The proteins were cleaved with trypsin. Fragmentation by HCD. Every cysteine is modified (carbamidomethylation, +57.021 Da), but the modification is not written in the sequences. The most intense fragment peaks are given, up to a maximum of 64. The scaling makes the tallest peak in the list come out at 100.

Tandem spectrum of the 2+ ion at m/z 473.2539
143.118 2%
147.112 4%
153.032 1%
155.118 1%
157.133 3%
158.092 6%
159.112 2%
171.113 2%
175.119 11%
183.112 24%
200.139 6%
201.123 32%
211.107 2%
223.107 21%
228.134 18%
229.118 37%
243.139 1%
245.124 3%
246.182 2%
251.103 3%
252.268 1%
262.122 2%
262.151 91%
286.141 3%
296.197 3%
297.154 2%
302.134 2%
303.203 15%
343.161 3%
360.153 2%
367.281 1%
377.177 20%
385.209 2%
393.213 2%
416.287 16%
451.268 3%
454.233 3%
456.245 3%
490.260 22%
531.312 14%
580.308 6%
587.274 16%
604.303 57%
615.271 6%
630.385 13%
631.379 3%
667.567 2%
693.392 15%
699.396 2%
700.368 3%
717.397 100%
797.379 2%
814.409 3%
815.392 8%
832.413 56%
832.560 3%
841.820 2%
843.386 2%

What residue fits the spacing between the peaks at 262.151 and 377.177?
The separation is 115.026, consistent with aspartate (D) at residue mass 115.027.

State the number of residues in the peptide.
Residues: 8.

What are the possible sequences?
LDLNLDSR (prob. 99%)

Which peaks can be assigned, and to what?
175.119 y1 | 262.151 y2 | 377.177 y3 | 490.260 y4 | 604.303 y5 | 832.413 y7 | 229.118 b2 | 456.245 b4 | 158.092 y1-NH3 | 245.124 y2-NH3 | 360.153 y3-NH3 | 587.274 y5-NH3 | 700.368 y6-NH3 | 814.409 y7-H2O | 815.392 y7-NH3 | 211.107 b2-H2O | 201.123 a2 | 343.161 int DLN
Probably mixed in: GGLSVDIGVK (2+, m/z 472.77): 147.112 y1 | 228.134 b3 | 246.182 y2 | 303.203 y3 | 416.287 y4 | 531.312 y5 | 630.385 y6